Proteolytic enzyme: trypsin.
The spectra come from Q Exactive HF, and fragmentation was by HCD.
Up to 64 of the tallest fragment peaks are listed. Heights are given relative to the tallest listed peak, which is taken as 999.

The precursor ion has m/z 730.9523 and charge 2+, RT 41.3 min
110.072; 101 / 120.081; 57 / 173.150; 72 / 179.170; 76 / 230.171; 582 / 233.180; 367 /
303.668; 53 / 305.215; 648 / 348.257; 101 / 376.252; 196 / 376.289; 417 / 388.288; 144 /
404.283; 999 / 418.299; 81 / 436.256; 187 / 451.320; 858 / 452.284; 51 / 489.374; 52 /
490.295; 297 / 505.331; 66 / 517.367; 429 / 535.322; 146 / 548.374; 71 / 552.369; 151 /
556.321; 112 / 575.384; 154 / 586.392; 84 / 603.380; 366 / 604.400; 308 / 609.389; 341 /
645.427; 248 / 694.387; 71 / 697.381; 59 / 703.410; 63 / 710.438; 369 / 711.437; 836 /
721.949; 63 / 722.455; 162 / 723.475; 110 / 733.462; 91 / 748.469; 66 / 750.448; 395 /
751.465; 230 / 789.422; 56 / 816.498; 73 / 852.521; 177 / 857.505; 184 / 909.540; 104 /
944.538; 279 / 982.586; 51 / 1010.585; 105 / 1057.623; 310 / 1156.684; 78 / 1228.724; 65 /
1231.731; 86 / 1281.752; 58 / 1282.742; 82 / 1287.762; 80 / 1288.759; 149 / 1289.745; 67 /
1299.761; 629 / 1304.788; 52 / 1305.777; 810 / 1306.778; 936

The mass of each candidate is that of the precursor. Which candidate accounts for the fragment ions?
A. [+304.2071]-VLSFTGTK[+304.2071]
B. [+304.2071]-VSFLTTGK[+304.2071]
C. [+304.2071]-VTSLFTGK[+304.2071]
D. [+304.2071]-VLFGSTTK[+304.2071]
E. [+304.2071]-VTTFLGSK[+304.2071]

Result: A, [+304.2071]-VLSFTGTK[+304.2071]. The b and y ions that match come to 14 for A, 8 for B, 7 for C, 8 for D and 5 for E.

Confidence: confident, 99%
Ion assignments: 120.081 is imm(F) | 305.215 is intact tag | 376.289 is a1 | 404.283 is b1 | 451.320 is y1 | 489.374 is a2 | 517.367 is b2 | 552.369 is y2 | 586.392 is b3-H2O | 604.400 is b3 | 609.389 is y3 | 710.438 is y4 | 721.949 is precursor-H2O^2+ | 723.475 is a4 | 733.462 is b4-H2O | 751.465 is b4 | 852.521 is b5 | 857.505 is y5 | 909.540 is b6 | 944.538 is y6 | 982.586 is a7 | 1010.585 is b7 | 1057.623 is y7